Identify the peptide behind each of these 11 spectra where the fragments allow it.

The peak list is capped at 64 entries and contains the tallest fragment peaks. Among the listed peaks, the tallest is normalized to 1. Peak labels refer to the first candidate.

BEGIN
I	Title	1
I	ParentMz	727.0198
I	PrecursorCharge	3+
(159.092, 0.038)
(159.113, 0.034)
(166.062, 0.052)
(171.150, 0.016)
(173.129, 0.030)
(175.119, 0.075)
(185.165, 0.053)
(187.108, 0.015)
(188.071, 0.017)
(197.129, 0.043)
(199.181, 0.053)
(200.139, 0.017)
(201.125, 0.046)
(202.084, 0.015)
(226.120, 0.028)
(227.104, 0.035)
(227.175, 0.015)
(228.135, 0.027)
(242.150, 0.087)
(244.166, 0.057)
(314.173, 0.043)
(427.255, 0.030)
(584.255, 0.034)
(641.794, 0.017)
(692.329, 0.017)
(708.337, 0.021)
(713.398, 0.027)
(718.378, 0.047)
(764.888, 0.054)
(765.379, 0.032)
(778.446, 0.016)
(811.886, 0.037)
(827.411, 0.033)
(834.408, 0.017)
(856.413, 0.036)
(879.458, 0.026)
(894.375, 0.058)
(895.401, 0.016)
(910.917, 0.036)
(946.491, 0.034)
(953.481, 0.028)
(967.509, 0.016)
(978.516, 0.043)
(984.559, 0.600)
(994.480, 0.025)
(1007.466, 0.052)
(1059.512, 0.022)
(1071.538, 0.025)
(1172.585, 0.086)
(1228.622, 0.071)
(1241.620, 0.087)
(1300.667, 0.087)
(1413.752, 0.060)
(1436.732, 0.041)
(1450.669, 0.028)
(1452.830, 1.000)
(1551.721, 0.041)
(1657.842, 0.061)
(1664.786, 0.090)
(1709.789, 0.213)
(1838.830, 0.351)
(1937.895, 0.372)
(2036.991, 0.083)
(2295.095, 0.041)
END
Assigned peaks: y1 +R (175.119) | y6 (718.378) | y8 +ID (946.491) | y10 +PE (1172.585) | y13 +D(+21.98)EL (1551.721) | y14++ +A (811.886) | y15 +S (1709.789) | y16 +E (1838.830) | y17 +V (1937.895) | y18 +V (2036.991) | b3 +AAV (242.150) | b9 (894.375) | b10 +L (1007.466) | y16-H2O++ (910.917) | internal-PEIDE (584.255)
Match: AAVVESADELPEIDEESVVR, carrying a sodium ion in place of a proton (+21.982 Da) at an undetermined site, probability 0.90

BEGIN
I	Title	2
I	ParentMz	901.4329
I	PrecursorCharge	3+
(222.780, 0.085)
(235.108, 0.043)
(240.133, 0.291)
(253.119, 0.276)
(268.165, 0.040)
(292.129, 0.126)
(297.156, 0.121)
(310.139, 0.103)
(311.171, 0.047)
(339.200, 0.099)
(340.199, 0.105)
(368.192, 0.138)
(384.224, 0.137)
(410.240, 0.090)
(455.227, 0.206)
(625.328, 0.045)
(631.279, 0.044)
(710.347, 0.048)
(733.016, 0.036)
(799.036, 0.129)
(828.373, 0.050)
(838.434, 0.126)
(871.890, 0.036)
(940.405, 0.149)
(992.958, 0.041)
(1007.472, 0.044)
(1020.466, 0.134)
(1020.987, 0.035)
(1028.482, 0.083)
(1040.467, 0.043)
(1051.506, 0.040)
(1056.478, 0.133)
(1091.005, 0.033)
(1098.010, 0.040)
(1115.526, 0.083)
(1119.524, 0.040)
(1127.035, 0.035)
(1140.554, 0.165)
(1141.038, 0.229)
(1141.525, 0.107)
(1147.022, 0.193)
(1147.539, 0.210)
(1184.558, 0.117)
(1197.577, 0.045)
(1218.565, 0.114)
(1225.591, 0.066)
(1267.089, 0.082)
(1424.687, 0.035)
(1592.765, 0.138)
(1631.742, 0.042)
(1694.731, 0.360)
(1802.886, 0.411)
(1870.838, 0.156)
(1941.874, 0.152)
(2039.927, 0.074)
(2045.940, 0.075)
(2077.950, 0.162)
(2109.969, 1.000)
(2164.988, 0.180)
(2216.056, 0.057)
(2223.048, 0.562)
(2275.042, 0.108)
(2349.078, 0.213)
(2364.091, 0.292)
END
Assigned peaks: y2 +SF (253.119) | y3 +G (310.139) | y9 (940.405) | y15 (1694.731) | y19 (2077.950) | y20 +S (2164.988) | y22++ +GA (1147.022) | y23 +A (2364.091) | b3 +VAP (268.165) | b4 +A (339.200) | b5 +A (410.240) | b8 +GAS (625.328) | b23++ (1140.554) | b25++ +IG (1225.591) | y2-H2O (235.108) | y3-H2O (292.129) | y11-CH4SO (1141.525) | y22-H2O (2275.042) | b23-CH4SO (2216.056) | internal-APA (240.133) | internal-PAAG (297.156) | internal-APAA (311.171) | internal-PAAGA (368.192) | internal-PSAK (384.224) | internal-PAAGAS (455.227)
Match: VAPAAGASPSAKPQYTQHPM(+15.99)SDAIGSF, probability 0.90

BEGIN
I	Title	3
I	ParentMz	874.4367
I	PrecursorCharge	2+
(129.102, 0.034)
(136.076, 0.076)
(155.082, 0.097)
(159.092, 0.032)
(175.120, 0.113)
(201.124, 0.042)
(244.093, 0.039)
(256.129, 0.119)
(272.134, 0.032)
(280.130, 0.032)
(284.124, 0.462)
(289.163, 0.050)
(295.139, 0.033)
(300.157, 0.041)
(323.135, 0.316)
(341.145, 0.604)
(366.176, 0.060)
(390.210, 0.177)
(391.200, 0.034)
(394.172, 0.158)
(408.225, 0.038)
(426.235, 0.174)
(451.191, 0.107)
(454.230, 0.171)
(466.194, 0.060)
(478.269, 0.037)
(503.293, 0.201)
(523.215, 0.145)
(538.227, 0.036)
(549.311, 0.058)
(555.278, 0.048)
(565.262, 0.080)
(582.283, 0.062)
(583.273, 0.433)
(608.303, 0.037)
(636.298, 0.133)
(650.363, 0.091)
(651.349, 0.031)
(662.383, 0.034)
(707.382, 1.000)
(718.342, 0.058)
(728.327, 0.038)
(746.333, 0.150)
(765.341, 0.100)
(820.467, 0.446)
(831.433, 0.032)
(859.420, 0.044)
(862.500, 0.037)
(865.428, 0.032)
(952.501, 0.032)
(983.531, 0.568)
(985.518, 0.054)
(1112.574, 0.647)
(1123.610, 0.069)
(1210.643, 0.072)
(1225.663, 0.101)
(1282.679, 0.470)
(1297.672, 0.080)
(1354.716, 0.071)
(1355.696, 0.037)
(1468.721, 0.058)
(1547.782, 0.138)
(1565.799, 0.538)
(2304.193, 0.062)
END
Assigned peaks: y4 (478.269) | y5 +A (549.311) | y6 +L (662.383) | y8 +SL (862.500) | y11 +GGF (1123.610) | y12 +S (1210.643) | y13 +S (1297.672) | y14 +G (1354.716) | b4 (323.135) | b5 +A (394.172) | b6 +G (451.191) | b7 +S (538.227) | y1-H2O (129.102) | y2-NH3 (201.124) | a4 (295.139) | a5 (366.176) | precursor-H2O++ (865.428)
Match: AN(-17.03)GPAGSSGGFSLLAM(+15.99)LAK, probability 0.35

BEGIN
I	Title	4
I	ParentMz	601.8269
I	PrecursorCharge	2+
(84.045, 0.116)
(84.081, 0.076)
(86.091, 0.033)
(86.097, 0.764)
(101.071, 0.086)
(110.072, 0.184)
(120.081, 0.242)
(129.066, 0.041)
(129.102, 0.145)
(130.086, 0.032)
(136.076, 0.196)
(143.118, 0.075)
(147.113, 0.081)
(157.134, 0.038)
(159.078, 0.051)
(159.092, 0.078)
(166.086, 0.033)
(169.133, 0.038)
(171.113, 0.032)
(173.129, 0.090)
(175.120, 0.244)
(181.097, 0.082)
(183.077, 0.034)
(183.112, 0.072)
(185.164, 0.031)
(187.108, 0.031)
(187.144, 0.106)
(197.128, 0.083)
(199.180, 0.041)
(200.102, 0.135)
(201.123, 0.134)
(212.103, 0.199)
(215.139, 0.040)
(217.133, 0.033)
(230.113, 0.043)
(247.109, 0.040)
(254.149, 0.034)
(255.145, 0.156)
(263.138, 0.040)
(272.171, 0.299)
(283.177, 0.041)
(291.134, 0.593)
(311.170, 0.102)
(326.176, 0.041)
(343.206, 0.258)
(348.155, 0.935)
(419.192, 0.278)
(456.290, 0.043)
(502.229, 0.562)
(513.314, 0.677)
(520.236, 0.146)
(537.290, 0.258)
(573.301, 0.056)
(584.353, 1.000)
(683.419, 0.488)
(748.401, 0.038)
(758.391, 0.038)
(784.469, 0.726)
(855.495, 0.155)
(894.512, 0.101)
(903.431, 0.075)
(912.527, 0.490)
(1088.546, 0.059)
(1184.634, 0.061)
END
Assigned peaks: y1 +R (175.120) | y2 +P (272.171) | y3 +A (343.206) | y4 +L (456.290) | y5 +G (513.314) | y6 +A (584.353) | y7 +V (683.419) | y8 +T (784.469) | y9 +A (855.495) | y10 +G (912.527) | b2 +(+27.99)-YV (291.134) | b3 +G (348.155) | b4 +A (419.192) | b5 +T (520.236) | y2-NH3 (255.145) | y3-NH3 (326.176) | y10-H2O (894.512) | b5-H2O (502.229) | a2 (263.138) | internal-GA-CO (101.071) | internal-GA (129.066) | internal-VA-CO (143.118) | internal-VA (171.113) | internal-TV-CO (173.129) | internal-TV-H2O (183.112) | internal-TV (201.123) | internal-GAT-H2O (212.103) | internal-GAT (230.113) | imm L/I (86.097) | imm Y (136.076)
Match: (+27.99)-YVGATVAGLAPR, probability 0.85

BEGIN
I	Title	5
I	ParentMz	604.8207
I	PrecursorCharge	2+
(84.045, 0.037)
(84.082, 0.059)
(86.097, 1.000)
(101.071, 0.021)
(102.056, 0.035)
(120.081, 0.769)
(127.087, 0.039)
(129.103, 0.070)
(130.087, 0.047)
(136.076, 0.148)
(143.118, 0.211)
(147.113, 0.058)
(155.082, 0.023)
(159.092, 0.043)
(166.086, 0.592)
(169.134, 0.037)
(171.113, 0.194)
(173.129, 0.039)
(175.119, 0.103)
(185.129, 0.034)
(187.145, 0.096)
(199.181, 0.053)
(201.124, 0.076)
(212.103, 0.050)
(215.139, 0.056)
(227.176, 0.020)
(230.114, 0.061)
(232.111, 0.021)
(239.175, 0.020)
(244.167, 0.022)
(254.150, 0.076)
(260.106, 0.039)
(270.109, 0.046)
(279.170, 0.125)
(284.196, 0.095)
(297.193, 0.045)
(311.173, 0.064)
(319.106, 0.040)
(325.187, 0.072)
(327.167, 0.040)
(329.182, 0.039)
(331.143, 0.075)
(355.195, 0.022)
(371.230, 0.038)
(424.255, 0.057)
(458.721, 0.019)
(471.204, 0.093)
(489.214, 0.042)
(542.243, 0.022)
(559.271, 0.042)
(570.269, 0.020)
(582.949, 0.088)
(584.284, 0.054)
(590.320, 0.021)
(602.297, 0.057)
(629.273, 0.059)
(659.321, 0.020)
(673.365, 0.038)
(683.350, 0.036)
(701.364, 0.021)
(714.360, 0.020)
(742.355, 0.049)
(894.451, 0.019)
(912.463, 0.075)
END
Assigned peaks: y1 +F (166.086) | y2 +I (279.170) | b2 +GL (171.113) | b3 +L (284.196) | b4 +S (371.230) | b6 +AC(+57.02) (602.297) | b7 +V (701.364) | b5-H2O (424.255) | b6-H2O (584.284) | b7-H2O (683.350) | b10-H2O (912.463) | a2 (143.118) | internal-LS-CO (173.129) | internal-TI-CO (187.145) | internal-LL-CO (199.181) | internal-LS (201.124) | internal-AGT-H2O (212.103) | internal-TI (215.139) | internal-LL (227.176) | internal-AGT (230.114) | internal-C(+57.02)V-CO (232.111) | internal-C(+57.02)V (260.106) | internal-SAC(+57.02) (319.106) | internal-VAGT (329.182) | internal-AC(+57.02)V (331.143) | imm L/I (86.097) | imm F (120.081)
Match: GLLSAC(+57.02)VAGTIF, probability 0.99

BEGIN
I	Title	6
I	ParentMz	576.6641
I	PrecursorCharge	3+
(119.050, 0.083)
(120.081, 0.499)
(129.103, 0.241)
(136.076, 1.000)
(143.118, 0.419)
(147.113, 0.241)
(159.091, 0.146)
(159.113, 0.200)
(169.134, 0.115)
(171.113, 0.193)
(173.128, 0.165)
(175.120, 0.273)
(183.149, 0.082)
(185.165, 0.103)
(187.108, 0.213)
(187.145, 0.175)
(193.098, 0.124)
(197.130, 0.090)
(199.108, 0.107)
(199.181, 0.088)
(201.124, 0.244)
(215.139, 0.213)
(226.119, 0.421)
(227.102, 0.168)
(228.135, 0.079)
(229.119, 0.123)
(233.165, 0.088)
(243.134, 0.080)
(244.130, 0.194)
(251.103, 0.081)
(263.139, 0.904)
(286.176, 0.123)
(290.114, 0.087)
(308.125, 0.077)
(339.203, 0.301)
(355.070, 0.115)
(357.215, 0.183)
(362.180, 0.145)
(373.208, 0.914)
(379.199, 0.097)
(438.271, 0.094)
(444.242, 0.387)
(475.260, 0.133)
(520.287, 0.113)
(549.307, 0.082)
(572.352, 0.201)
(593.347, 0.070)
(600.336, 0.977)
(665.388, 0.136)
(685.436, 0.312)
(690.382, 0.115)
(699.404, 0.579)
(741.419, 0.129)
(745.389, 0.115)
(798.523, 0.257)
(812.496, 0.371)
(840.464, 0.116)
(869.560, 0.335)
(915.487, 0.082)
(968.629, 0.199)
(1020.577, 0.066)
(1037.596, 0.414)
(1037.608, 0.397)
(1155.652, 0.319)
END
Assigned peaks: y1 +K (147.113) | y3 +PE (373.208) | y3++ (187.108) | y4 +A (444.242) | y6 +GV (600.336) | y7 +V (699.404) | y8 +L (812.496) | y10 +PQ (1037.596) | b2 +GL (171.113) | b7 (690.382) | b9 +PQ (915.487) | y1-H2O (129.103) | y10-NH3 (1020.577) | a2 (143.118) | internal-SGV-H2O (226.119) | internal-GVA (228.135) | internal-SGV (244.130) | internal-YSG-H2O (290.114) | internal-YSG (308.125) | internal-LPQ (339.203) | internal-SGVL (357.215) | internal-VLPQ (438.271) | imm Y (136.076)
Match: GLYSGVLPQLVGVAPEK selected as M+1, probability 0.99

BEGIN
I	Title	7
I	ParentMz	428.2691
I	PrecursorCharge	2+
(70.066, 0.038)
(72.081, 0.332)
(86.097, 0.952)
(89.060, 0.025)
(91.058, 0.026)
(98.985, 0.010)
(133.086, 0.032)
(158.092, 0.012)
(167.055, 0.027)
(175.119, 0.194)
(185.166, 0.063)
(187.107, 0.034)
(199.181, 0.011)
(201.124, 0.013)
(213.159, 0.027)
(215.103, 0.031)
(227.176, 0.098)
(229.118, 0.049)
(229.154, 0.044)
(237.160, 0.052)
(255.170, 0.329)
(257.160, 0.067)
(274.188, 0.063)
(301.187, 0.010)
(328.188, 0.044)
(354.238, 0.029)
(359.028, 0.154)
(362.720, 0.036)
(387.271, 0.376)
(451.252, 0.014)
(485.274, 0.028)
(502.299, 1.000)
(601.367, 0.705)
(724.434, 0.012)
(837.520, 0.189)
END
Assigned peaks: y1 +R (175.119) | y2 +V (274.188) | y3 +L (387.271) | y4 +D (502.299) | y5 +V (601.367) | y5++ (301.187) | b2 +(+27.99)-LL (255.170) | b3 +V (354.238) | y1-NH3 (158.092) | y2-NH3 (257.160) | y4-NH3 (485.274) | b2-H2O (237.160) | b4-H2O (451.252) | a2 (227.176) | internal-LV-CO (185.166) | internal-VD-CO (187.107) | internal-DL-CO (201.124) | internal-LV (213.159) | internal-VD (215.103) | internal-DL (229.118) | internal-LVD (328.188) | imm V (72.081) | imm L/I (86.097)
Match: (+27.99)-LLVDLVR, probability 0.80

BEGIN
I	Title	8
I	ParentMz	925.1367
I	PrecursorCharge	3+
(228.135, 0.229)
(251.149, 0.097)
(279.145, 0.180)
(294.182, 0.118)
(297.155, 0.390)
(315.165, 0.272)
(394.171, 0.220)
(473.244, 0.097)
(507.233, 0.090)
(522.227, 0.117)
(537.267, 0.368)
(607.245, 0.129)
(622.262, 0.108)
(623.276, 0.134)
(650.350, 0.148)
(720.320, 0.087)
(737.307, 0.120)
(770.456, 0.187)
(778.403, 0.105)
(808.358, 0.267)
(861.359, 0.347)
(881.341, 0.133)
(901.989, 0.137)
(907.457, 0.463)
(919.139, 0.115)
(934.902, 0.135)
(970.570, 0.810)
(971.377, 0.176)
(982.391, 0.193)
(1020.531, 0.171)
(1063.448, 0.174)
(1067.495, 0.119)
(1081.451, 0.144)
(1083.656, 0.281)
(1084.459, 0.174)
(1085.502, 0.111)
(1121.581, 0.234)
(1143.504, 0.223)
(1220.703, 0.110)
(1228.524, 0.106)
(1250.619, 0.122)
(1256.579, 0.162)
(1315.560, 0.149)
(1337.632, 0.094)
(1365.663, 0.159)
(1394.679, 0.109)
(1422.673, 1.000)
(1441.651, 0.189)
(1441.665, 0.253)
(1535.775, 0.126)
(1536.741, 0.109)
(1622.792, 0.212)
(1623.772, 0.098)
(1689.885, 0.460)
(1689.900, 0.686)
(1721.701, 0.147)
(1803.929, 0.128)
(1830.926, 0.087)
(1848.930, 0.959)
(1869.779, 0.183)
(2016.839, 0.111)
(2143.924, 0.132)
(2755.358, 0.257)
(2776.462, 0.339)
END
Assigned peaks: y4 (473.244) | y7 +ALI (770.456) | y9 +SI (970.570) | y10 +I (1083.656) | y11 +H (1220.703) | y15 (1689.885) | y16++ +L (901.989) | b2 +(+27.99)-HI (279.145) | b3 +D (394.171) | b4 +Q (522.227) | b5 +T (623.276) | b6 +N (737.307) | b7 +A (808.358) | b9-NH3 (1067.495) | a2 (251.149) | precursor-H2O+++ (919.139) | internal-INS-H2O (297.155) | internal-INS (315.165) | internal-PEDQH (607.245)
Match: (+27.99)-HIDQTNAYLPEDQHISIALINSPR, probability 0.85

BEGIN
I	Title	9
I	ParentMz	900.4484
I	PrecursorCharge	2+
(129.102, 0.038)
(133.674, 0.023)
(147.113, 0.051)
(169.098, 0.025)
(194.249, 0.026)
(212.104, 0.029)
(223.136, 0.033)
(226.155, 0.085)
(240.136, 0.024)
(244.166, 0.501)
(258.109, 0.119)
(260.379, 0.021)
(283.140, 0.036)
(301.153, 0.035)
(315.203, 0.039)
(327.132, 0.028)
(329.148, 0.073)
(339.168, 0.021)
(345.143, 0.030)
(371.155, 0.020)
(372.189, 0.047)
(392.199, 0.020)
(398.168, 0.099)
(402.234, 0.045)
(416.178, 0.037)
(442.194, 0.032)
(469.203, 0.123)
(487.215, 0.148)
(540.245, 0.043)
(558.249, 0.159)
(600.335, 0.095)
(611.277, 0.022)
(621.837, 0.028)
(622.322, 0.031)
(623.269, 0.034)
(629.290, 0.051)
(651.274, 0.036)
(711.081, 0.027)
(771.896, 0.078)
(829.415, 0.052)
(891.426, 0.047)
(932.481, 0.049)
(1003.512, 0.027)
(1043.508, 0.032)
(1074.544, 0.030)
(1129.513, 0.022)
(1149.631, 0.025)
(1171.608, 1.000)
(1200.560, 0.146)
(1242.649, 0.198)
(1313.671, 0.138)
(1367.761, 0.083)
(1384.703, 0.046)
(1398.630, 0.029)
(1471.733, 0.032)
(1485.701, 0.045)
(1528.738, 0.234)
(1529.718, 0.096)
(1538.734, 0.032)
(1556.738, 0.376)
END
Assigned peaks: nothing assigned
Match: none found

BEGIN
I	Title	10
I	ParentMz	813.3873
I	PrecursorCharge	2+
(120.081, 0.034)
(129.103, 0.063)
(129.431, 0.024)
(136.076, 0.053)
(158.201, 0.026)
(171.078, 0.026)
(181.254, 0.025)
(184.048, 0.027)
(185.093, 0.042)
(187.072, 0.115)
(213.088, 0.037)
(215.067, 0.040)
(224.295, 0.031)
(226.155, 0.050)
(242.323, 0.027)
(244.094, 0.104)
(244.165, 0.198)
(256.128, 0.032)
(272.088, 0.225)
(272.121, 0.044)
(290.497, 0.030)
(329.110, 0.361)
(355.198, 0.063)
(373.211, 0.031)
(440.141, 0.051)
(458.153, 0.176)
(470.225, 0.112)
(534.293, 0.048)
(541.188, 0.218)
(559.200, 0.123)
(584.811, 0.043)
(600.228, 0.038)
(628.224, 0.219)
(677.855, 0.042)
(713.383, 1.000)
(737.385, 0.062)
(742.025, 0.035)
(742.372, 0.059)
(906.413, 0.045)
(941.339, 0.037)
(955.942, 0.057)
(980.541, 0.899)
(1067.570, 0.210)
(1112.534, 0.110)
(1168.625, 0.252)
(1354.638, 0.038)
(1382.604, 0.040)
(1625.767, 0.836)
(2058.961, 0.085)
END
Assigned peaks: y2 +PK (244.165) | y3 +E (373.211) | y6 +PKD (713.383) | y9 +PAV (980.541) | y10 +S (1067.570) | y10++ (534.293) | y11 +T (1168.625) | y11++ (584.811) | y13++ +GE (677.855) | b2 +(+27.99)-DA (215.067) | b3 +G (272.088) | b4 +G (329.110) | b5 +E (458.153) | b6 +T (559.200) | b14 (1382.604) | y1-H2O (129.103) | y2-H2O (226.155) | y3-H2O (355.198) | y4-H2O (470.225) | b5-H2O (440.141) | b6-H2O (541.188) | b7-H2O (628.224) | a2 (187.072) | a3 (244.094) | precursor (1625.767) | internal-SP (185.093) | internal-SPA (256.128)
Match: (+27.99)-DAGGETSPAVPKDEPK, probability 0.90

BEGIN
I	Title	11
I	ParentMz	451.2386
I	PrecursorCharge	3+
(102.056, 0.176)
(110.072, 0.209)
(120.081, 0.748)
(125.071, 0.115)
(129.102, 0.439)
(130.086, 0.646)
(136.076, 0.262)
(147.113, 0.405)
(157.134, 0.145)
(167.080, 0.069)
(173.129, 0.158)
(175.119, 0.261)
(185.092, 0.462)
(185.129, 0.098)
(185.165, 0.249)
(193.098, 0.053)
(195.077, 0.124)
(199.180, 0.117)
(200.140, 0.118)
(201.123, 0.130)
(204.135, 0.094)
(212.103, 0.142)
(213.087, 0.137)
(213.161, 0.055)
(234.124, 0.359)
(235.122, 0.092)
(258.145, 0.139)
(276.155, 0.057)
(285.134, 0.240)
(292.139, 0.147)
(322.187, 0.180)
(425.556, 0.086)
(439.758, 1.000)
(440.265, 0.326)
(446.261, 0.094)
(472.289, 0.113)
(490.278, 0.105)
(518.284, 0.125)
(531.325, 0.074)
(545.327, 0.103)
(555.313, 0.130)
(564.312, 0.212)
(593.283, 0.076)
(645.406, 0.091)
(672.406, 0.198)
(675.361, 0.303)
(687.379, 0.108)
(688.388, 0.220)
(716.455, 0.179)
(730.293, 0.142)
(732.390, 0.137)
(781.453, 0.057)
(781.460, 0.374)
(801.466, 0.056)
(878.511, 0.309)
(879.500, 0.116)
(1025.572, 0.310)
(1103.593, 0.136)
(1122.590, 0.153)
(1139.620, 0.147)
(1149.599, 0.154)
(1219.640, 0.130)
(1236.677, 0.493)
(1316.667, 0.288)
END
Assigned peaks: nothing assigned
Match: unidentified

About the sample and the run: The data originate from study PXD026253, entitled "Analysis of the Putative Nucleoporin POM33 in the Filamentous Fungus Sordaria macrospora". Material from Sordaria macrospora was analysed. Enzymatic digestion was performed using trypsin. Which instrument? Q Exactive HF. Processing: isotope clusters collapsed and converted to charge 1; other peaks left as measured.